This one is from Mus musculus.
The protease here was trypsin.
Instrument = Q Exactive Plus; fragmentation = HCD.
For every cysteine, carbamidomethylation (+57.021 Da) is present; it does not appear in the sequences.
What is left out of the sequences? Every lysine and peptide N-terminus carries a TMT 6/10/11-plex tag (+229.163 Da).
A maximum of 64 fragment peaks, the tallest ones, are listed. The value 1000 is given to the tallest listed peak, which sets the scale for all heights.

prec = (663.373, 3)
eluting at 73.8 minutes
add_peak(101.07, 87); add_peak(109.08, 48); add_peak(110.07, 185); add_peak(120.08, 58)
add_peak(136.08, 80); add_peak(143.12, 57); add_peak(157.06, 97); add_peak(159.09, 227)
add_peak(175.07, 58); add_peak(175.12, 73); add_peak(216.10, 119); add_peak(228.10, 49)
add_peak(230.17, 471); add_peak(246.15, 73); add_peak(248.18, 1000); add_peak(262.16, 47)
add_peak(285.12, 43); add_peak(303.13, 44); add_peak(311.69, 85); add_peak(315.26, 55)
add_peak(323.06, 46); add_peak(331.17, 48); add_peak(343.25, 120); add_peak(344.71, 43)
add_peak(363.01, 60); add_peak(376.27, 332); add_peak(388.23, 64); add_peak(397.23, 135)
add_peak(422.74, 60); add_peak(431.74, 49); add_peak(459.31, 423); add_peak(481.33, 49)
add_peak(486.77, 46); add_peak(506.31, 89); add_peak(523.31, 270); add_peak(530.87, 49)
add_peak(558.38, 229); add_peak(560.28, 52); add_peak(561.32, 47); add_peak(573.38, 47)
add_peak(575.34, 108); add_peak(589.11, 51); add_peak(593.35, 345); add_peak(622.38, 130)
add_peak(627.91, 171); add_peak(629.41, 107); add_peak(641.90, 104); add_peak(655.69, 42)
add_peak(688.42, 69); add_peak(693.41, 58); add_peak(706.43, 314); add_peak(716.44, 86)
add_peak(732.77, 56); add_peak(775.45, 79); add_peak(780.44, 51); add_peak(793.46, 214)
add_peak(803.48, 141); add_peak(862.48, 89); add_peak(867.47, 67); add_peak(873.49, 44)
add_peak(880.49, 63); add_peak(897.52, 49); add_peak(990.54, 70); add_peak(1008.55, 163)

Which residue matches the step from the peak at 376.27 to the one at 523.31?
Gap: 147.04 | Match: methionine (M) with oxidation | Residue mass: 147.04

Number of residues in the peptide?
Number of residues: 14.

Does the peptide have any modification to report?
Yes, this peptide has oxidation on M13.

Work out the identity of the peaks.
- 101.07: imm(Q)
- 136.08: imm(Y)
- 230.17: tag ion
- 262.16: y2^2
- 285.12: SSQ-18 internal
- 303.13: SSQ internal
- 311.69: y3^2
- 315.26: a1
- 343.25: b1
- 376.27: y1
- 459.31: y2-64
- 506.31: b2
- 523.31: y2
- 558.38: y3-64
- 575.34: b3-18
- 593.35: b3
- 622.38: y3
- 629.41: y4-64
- 688.42: b4-18
- 693.41: y4
- 706.43: b4
- 716.44: y5-64
- 775.45: b5-18
- 780.44: y5
- 793.46: b5
- 803.48: y6-64
- 862.48: b6-18
- 867.47: y6
- 880.49: b6
- 990.54: b7-18
- 1008.55: b7

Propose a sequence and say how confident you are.
LYSISSQLSSAVM[+15.9949]K
Chance of being right: 99%

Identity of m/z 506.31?
m/z 506.31: b2, the first 2 residues (LY), charge 1+.